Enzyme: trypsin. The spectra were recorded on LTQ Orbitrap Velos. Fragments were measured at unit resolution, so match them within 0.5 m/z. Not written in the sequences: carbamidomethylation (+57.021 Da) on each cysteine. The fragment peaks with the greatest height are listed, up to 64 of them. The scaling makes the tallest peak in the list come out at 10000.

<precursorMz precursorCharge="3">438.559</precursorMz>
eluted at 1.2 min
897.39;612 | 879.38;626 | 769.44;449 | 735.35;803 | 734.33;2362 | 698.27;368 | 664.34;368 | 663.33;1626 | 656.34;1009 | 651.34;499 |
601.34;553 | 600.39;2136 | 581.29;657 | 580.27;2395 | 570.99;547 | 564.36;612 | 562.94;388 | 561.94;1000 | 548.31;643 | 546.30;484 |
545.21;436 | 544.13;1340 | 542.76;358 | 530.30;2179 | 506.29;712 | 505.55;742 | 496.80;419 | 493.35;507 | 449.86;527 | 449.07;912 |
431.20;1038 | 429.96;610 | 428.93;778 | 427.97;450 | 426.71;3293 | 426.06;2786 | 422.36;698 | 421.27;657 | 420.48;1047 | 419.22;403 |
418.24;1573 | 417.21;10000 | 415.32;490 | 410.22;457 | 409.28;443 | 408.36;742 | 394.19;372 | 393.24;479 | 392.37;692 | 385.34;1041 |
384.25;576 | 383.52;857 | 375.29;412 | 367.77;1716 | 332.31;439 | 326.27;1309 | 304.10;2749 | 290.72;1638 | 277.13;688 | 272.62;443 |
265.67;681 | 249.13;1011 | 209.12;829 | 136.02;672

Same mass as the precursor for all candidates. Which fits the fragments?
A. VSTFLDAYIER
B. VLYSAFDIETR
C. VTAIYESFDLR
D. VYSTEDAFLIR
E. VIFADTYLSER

It is A, VSTFLDAYIER.

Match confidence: 0.99
Fragment ions: 417.21 is y3; 304.10 is y2; 580.27 is y4; 734.33 is b7; 530.30 is b5-H2O; 367.77 is b7 2+; 290.72 is y4 2+; 663.33 is b6; 418.24 is y3 isotope; 326.27 is y5 2+; 431.20 is y7-H2O 2+; 449.07 is b8 2+; 383.52 is y6 2+; 209.12 is y3 2+; 735.35 is b7 isotope; 136.02 is Y immonium; 581.29 is y4 isotope; 548.31 is b5; 564.36 is y9 2+; 897.39 is b8; 651.34 is y5; 664.34 is b6 isotope